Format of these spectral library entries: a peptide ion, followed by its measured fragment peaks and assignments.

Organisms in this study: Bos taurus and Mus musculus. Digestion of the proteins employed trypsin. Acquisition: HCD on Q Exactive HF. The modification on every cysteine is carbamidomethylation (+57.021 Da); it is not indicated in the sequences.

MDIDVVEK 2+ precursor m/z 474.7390
72.081	634	imm(V)
84.081	178	imm(K-NH3)
86.097	582	imm(L/I)
104.053	999	imm(M)
128.095	434	?
129.103	264	y1-H2O
130.086	129	y1-NH3
147.113	323	y1
156.089	108	?
159.113	144	?
174.058	196	?
175.119	76	?
186.123	86	?
187.108	145	internal DV-CO
197.093	111	?
201.070	268	?
201.124	97	internal DI-CO
204.134	264	?
214.119	293	?
214.671	146	?
215.103	114	internal DV
219.079	234	a2
229.119	162	internal DI
247.075	381	b2
258.144	243	y2-H2O
276.155	261	y2
282.182	78	?
303.202	126	?
328.187	124	internal IDV
344.145	362	internal DID
375.226	273	y3
415.218	103	?
419.231	77	?
432.181	105	?
443.212	231	internal DIDV
468.173	101	?
550.272	83	?
589.318	236	y5
702.402	159	y6
817.426	131	y7
Match confidence: high, 99%